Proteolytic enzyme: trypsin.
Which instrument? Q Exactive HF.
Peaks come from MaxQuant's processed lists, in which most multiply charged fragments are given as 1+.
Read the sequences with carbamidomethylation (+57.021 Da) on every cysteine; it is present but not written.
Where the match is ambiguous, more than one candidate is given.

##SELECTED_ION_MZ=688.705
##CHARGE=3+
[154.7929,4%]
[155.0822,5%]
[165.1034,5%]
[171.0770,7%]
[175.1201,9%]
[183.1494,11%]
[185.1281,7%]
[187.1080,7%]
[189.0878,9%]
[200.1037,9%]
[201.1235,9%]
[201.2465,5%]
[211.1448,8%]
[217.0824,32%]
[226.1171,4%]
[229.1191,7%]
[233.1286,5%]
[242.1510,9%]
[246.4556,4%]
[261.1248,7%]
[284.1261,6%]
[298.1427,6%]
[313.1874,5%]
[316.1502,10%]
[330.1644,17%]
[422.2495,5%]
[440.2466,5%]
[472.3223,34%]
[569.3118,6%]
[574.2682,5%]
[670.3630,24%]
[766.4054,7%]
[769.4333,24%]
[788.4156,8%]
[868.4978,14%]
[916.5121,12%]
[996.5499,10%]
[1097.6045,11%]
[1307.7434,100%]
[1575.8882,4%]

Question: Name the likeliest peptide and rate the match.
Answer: TDVEAAGLPLTQVVTHGSLR (confidence 99%)

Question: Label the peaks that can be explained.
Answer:
175.1201 y1+
569.3118 y5+
670.3630 y6+
769.4333 y7+
868.4978 y8+
996.5499 y9+
1097.6045 y10+
1307.7434 y12+
217.0824 b2+
316.1502 b3+
298.1427 b3-H2O+
189.0878 a2+
183.1494 int LP-CO
200.1037 int AAG
201.1235 int VT
211.1448 int LP
229.1191 int VE
242.1510 int AGL
313.1874 int AAGL

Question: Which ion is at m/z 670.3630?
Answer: Ion: y6+. m/z: 670.3630. Corresponds to the last 6 residues (THGSLR), charge 1+.

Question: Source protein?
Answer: Vacuolar protein sorting-associated protein 29 (BJF96_g6234, A0A366NGX4), residues 65 to 84.

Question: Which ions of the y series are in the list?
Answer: y1, y5, y6, y7, y8, y9, y10 and y12.

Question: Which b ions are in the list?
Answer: b2 and b3.